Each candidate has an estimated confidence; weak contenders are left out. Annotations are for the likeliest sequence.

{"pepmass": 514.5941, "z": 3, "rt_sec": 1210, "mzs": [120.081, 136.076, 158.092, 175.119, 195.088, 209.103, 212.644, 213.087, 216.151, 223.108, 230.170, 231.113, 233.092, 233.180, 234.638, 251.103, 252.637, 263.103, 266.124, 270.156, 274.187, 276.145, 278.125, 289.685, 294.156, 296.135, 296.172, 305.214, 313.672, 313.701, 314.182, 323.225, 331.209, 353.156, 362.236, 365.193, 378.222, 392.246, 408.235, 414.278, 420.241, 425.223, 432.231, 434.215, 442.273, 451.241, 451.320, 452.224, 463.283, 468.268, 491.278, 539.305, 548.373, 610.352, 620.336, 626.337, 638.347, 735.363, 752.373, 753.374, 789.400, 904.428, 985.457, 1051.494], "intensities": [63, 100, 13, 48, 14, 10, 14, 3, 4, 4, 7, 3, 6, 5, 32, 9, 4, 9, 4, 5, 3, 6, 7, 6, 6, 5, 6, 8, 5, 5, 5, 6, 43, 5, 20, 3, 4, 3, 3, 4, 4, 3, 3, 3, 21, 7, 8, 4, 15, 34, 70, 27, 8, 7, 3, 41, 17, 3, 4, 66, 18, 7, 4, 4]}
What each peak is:
mz,ion
136.076,imm Y
491.278,b2+
753.374,b4+
120.081,imm F
175.119,y1+
331.209,y3+
626.337,y6+
468.268,y4+
234.638,y4++
539.305,y5+
362.236,b1+
789.400,y7+
638.347,b3+
463.283,a2+
195.088,int(HG)
158.092,y1-NH3+
209.103,int(AH)
263.103,int(FD)
251.103,int(YS)
305.214,intact tag
451.241,y4-NH3+
278.125,int(SAH-H2O)
610.352,a3+
904.428,y8+
294.156,int(HGV)
233.092,int(YS-H2O)
313.672,y6++
314.182,y3-NH3+
353.156,int(SAHG)
296.135,int(SAH)
270.156,y5++
266.124,int(AHG)
985.457,b6-H2O+
223.108,int(YS-CO)
1051.494,y9+
735.363,b4-H2O+
620.336,b3-H2O+
274.187,y2+
365.193,int(AHGV)
Possible identities:
1. (tmtpro)-GEFDYSAHGVR (0.99)
Modified residues: a TMTpro tag on the N-terminus
Formula: C62[13C]7H101N17[15N]2O21
Matched intensity: 84%
Observed mass: 1540.760 Da

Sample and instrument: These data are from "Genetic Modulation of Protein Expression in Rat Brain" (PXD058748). This sample is of Rattus norvegicus origin. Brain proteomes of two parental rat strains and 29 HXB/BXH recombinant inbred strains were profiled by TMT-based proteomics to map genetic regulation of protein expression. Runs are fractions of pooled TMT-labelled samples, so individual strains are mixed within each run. Conditions of this sample: material: whole brain. Digested with trypsin. The peptide ions were fragmented by HCD; the mass spectrometer was Orbitrap Fusion.